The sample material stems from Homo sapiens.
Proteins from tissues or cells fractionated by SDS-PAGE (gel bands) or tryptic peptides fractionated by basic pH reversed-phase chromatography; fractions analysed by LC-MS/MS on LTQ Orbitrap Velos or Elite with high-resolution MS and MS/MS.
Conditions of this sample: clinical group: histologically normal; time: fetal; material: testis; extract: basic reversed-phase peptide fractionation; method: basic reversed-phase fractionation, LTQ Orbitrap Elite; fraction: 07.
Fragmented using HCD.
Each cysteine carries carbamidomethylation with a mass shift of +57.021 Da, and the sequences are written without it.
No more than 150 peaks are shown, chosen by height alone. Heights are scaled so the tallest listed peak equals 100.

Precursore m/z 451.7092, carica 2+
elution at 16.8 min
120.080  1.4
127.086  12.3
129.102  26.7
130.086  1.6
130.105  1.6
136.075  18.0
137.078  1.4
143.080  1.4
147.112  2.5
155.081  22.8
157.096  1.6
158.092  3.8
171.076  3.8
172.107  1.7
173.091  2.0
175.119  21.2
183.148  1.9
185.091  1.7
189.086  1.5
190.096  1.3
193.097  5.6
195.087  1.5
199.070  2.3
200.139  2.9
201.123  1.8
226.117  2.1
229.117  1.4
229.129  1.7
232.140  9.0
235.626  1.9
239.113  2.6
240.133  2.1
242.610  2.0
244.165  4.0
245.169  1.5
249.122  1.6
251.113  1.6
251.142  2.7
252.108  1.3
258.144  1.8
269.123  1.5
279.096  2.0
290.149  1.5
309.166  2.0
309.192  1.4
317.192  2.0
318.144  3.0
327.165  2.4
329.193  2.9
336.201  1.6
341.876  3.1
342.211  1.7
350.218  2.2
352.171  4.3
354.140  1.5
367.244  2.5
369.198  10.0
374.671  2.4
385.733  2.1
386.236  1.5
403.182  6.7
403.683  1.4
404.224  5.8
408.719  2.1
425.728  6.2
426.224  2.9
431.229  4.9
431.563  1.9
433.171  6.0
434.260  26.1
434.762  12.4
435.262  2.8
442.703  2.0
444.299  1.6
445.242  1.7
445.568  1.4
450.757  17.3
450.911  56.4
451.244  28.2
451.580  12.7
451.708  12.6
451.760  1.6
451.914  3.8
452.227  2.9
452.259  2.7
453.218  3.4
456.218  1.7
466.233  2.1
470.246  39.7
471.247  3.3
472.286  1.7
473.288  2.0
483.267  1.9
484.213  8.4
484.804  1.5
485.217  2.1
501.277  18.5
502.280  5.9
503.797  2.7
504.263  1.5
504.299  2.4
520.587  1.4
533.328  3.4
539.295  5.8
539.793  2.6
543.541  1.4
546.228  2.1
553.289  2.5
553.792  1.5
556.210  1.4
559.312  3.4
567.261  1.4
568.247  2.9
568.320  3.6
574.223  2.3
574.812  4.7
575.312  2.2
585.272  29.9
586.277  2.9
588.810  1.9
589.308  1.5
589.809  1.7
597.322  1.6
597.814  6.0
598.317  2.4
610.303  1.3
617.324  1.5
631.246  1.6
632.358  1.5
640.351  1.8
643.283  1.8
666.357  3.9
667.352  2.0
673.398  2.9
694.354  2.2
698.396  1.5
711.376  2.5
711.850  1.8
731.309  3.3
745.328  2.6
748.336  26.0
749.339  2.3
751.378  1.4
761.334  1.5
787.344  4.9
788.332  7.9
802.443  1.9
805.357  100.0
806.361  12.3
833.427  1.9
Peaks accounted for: 175.119 -> y1 +R, 232.140 -> y2 +G, 369.198 -> y3 +H, 470.246 -> y4 +T, 235.626 -> y4^2, 585.272 -> y5 +D, 748.336 -> y6 +Y, 374.671 -> y6^2, 805.357 -> y7 +G, 403.182 -> y7^2, 155.081 -> b2 +PG, 318.144 -> b3 +Y, 433.171 -> b4 +D, 158.092 -> y1-NH3, 352.171 -> y3-NH3, 567.261 -> y5-H2O, 568.247 -> y5-NH3, 731.309 -> y6-NH3, 787.344 -> y7-H2O, 788.332 -> y7-NH3, 127.086 -> a2, 290.149 -> a3, 442.703 -> p-H2O^2, 451.708 -> p^2, 195.087 -> HG internal, 239.113 -> TH internal, 279.096 -> YD internal, 354.140 -> DTH internal, 136.075 -> imm(Y), 137.078 -> imm(Y) 13C, 403.683 -> y7^2 13C, 471.247 -> y4 13C, 586.277 -> y5 13C, 749.339 -> y6 13C, 806.361 -> y7 13C
ID: PGYDTHGR [0.99]
Bond coverage: 7 of 7 | Protein: Tight junction protein 1 (TJP1, Q07157) | Residues: 1163-1170 | Taxon: Homo sapiens | Measured neutral mass: 901.404 Da | Residues the ladder does not order: none